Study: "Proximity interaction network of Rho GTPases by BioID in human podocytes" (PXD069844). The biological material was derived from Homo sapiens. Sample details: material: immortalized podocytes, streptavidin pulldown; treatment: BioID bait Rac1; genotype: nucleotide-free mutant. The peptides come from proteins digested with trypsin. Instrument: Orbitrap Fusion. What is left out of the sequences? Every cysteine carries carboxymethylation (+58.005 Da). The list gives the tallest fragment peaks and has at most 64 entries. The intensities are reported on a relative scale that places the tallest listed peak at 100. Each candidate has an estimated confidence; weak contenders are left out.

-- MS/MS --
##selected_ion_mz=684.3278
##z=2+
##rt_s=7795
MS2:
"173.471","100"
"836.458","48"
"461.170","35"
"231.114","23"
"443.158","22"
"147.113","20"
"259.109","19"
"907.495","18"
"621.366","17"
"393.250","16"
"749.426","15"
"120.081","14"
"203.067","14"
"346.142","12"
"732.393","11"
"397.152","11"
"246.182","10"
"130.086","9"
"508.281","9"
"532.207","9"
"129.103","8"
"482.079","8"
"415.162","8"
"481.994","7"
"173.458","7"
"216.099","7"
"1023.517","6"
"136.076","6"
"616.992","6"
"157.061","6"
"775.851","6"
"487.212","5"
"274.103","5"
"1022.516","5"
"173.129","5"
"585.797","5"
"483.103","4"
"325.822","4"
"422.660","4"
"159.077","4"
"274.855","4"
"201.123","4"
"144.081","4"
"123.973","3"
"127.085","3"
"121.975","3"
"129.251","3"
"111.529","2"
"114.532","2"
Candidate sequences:
- (pyro)-QFSDASQLDFVK - 0.99
PTMs: cyclisation to pyroglutamate on the N-terminus | Elemental formula: C62H90N14O21 | Theoretical neutral mass: 1366.6405 Da | Error: +0.4 ppm | Share of listed intensity explained: 62% | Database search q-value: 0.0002 | Neutral mass: 1366.641 Da
Fragment annotation:
ion	m/z
y1	147.113
y2	246.182
y3	393.250
y4	508.281
y5	621.366
y6	749.426
y7	836.458
y8	907.495
y9	1022.516
b2	259.109
b3	346.142
b4	461.170
b5	532.207
y1-H2O	129.103
y1-NH3	130.086
y6-NH3	732.393
b4-H2O	443.158
a2	231.114
internal-AS	159.077
internal-SD	203.067
internal-SQ	216.099
internal-SDA	274.103
imm(F)	120.081
y9 13C	1023.517